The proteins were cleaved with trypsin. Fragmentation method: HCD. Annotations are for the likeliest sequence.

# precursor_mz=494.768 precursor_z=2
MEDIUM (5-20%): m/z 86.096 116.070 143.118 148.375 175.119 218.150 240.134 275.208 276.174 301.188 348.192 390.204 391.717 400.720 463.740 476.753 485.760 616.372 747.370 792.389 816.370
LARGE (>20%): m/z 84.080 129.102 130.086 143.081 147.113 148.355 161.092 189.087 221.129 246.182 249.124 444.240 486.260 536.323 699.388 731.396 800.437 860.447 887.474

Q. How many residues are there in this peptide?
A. The peptide is 8 residues long.

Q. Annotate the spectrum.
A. 129.102 y1-H2O; 147.113 y1; 486.260 b4; 84.080 immonium K-NH3; 860.447 y7; 130.086 y1-NH3; 731.396 y6; 86.096 immonium L/I; 616.372 y5; 485.760 prec-H2O++; 390.204 y3; 348.192 b6-H2O++; 240.134 b2-H2O

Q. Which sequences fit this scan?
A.
#1 KEDLINEK 0.99

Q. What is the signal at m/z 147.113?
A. m/z 147.113 is identified as y1, representing the last residue (K), charge 1+.